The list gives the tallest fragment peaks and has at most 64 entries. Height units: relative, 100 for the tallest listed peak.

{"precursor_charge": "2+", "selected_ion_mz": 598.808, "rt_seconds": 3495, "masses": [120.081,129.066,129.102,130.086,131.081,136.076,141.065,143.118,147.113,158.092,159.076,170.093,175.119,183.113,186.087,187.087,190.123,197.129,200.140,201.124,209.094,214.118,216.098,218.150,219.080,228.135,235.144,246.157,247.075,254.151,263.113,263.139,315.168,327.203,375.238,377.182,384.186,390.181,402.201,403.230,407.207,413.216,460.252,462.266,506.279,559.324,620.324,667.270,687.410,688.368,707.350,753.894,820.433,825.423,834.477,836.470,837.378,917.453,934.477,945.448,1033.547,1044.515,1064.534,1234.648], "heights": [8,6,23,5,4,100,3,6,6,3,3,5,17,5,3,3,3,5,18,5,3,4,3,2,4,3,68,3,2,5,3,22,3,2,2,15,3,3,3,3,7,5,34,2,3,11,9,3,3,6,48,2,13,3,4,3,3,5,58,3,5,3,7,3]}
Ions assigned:
  175.119 y1
  407.207 y3
  506.279 y4
  620.324 y5
  707.350 y6
  820.433 y7
  934.477 y8
  1033.547 y9
  263.139 b2
  377.182 b3
  158.092 y1-NH3
  390.181 y3-NH3
  917.453 y8-NH3
  235.144 a2
  183.113 internal-IS-H2O
  200.140 internal-NI-CO
  201.124 internal-IS
  214.118 internal-VN
  228.135 internal-NI
  315.168 internal-NIS
  327.203 internal-VNI
  402.201 internal-SNVT
  136.076 imm. Y
Best candidate: YVNISNVTMR
Match probability: 99%
Elemental formula: C51H85N15O16S
Monoisotopic mass: 1195.6019 Da
Intensity explained: 66%
Backbone bonds with an ion: 8 of 9
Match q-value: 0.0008
Residues whose order the peaks leave open: T8-M9

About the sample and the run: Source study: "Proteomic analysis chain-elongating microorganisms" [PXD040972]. Conditions of this sample: organism: Clostridium kluyveri-dominated enrichment culture; material: cell pellet; medium: mineral medium. Proteins were subjected to digestion with trypsin. The fragmentation method was HCD, and the measurements were made on Q Exactive.